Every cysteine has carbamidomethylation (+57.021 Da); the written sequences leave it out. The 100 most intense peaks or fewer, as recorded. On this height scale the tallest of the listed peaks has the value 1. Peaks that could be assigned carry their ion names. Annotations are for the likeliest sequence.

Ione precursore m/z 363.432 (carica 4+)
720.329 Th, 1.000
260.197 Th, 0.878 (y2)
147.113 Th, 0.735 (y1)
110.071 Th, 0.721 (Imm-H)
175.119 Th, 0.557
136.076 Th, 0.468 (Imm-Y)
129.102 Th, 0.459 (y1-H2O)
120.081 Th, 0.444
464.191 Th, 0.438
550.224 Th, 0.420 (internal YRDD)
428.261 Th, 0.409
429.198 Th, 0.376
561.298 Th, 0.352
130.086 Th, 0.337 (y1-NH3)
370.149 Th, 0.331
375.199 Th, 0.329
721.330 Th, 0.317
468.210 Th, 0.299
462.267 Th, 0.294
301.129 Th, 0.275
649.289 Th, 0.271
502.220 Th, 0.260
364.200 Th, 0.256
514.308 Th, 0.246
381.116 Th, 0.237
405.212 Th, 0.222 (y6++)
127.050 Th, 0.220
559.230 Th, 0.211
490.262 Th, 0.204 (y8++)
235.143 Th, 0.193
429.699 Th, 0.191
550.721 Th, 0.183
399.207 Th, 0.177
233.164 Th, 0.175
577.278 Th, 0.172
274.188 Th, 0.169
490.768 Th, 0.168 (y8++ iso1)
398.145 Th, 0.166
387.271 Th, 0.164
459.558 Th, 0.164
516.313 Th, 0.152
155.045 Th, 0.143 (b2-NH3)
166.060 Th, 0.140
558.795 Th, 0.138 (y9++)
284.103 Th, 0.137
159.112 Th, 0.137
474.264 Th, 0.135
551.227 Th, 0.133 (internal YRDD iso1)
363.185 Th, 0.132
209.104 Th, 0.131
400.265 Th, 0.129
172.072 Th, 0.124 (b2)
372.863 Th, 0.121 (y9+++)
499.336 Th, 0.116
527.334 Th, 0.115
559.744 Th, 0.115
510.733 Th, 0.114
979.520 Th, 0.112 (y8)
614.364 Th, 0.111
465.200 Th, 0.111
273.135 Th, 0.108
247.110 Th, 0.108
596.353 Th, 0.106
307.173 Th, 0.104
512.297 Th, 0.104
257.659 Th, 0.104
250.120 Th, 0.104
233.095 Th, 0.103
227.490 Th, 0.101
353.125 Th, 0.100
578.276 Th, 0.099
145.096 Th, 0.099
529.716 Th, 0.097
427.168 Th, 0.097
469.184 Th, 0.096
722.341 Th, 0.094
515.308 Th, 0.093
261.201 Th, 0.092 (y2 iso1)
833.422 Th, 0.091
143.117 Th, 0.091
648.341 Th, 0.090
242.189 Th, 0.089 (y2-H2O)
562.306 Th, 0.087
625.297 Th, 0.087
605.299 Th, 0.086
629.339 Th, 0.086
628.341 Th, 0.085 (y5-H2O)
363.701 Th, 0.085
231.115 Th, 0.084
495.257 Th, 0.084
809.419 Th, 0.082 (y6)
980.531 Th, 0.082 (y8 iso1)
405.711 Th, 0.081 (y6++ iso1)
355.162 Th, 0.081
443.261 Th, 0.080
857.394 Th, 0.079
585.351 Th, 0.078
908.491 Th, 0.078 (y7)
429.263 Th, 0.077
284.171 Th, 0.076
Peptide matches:
1. GNYHAVYRDDLK 99%
PTMs: none
Chemical formula: C64H95N19O20
Calculated monoisotopic mass: 1449.7001 Da
Backbone bonds with an ion: 7 of 11
Order not fixed by the main ion series: G1-N2, Y7-D10

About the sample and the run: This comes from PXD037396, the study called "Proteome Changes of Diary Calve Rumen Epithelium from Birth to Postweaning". The sample originates from Bos taurus. The sample: strain: Holstein; material: rumen epithelium. Digestion enzyme: trypsin. MS2 spectra: HCD, acquired on Q Exactive HF.